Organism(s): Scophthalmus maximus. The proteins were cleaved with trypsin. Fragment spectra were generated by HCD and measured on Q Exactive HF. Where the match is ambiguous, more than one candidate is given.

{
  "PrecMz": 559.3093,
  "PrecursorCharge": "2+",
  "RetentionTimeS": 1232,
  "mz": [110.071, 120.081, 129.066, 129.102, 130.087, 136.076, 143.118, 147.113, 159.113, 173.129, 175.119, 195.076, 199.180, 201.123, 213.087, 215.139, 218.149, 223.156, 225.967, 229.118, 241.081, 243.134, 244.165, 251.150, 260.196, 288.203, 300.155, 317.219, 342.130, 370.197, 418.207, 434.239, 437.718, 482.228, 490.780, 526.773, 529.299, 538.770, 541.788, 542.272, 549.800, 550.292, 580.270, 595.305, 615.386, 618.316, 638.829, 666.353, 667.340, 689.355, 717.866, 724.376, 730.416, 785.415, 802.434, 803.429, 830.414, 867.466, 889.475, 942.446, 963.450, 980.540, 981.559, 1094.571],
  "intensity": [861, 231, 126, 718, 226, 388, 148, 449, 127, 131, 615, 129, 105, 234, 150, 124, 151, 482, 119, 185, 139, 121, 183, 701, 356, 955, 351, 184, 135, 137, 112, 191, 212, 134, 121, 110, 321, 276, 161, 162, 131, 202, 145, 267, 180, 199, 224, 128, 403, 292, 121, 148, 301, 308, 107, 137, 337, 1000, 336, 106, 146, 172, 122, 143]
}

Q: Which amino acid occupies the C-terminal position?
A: R, that is, arginine.

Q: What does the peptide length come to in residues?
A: The peptide has 9 residues.

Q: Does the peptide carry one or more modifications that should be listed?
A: The answer is no.

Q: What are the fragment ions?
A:
* 175.12 = y1
* 288.20 = y2
* 615.39 = y5
* 730.42 = y6
* 867.47 = y7
* 434.24 = y7++
* 490.78 = y8++
* 251.15 = b2
* 830.41 = b7
* 370.20 = b3-H2O
* 223.16 = a2
* 110.07 = H immonium

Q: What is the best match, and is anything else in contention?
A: HLHDVLDLR (confidence 0.99)